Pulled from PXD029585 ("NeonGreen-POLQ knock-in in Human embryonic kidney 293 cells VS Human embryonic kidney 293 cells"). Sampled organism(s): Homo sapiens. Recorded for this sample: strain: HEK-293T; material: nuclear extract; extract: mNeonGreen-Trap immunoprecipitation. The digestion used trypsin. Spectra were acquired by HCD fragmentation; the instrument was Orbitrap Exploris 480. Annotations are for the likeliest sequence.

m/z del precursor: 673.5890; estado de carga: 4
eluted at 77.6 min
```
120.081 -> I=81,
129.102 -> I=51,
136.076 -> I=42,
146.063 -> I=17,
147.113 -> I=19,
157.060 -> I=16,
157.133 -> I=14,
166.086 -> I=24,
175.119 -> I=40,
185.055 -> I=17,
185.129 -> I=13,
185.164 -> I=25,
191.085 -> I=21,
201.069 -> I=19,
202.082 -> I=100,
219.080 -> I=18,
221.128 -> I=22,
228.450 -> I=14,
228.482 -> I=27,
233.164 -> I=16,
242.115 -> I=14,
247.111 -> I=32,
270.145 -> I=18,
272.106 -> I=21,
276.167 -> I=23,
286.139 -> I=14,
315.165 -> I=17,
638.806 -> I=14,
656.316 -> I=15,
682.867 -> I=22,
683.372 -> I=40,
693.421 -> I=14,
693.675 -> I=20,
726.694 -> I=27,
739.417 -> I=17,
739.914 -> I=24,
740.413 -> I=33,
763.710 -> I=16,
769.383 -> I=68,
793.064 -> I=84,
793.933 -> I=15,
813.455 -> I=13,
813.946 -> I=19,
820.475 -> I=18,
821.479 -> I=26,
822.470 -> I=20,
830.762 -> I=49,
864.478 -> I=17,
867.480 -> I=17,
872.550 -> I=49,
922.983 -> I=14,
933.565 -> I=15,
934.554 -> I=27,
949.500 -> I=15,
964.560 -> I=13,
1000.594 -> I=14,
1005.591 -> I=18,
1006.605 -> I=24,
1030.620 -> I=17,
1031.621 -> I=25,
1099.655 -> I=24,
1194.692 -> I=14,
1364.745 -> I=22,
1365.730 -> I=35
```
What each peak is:
120.08 F immonium
175.12 y1+
185.06 b2-NH3+
202.08 b2+
276.17 y2+
315.17 b3+
638.81 y11++
693.68 y17+++
726.69 y18+++
769.38 y19+++
793.06 y20+++
830.76 y21+++
Possible identities: {"SNLAQVIRQEFEDRLAASEEETR": "90%"}
Mods: none; Matched intensity: 33%; Source protein: Centrosomal protein of 131 kDa (CEP131, Q9UPN4); Residues: 994-1016; Taxon: Homo sapiens; Measured neutral mass: 2690.327 Da; Order not shown by the fragments: S1-N2, I7-E12, D13-E21